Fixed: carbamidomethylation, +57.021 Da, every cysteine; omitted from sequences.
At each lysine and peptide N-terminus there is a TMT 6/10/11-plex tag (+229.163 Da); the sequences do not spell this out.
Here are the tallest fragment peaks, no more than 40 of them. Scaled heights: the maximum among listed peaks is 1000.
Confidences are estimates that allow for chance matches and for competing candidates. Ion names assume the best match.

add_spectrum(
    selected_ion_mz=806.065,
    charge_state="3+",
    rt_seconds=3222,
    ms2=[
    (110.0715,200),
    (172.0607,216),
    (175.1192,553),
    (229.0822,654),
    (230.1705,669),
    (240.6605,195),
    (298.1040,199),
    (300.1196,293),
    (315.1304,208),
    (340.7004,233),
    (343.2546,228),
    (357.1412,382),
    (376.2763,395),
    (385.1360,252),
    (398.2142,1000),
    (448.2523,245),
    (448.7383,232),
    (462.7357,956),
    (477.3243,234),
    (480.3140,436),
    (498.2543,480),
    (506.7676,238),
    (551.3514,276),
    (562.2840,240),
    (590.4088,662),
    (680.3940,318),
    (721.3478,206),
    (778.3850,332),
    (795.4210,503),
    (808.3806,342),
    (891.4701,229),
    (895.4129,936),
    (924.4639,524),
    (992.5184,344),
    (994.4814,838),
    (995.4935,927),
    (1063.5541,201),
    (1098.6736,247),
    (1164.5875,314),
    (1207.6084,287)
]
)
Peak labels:
y1: 175.1192
y4: 448.2523
y7: 721.3478
y8: 808.3806
y9: 895.4129
y10: 994.4814
y12: 1164.5875
b1: 343.2546
b2: 480.3140
b2^2+: 240.6605
b3: 551.3514
b4: 680.3940
b4^2+: 340.7004
b5: 795.4210
b5^2+: 398.2142
b6: 924.4639
b6^2+: 462.7357
b7: 995.4935
b7^2+: 498.2543
b8^2+: 562.2840
int(QEG): 315.1304
immonium H: 110.0715
whole tag: 230.1705
Peptide matches:
- LHAEDEAQEGIVSSSGESSVR, 99%
Mods: only the fixed ones; Backbone bonds with an ion: 15 of 20; Order not fixed by the main ion series: G10-I11, S15-E17, S18-V20

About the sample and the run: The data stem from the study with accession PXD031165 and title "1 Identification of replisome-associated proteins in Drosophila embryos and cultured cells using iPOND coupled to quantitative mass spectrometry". In terms of species, the sample is from Drosophila melanogaster. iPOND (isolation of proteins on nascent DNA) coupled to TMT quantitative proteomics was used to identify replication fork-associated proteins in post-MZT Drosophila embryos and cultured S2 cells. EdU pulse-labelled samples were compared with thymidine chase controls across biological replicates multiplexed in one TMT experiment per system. Sample details: extract: iPOND streptavidin pull-down of EdU-labelled nascent chromatin; multiplexed conditions: EdU pulse and thymidine chase replicates. Protease for the digest: trypsin. Fragmentation | HCD.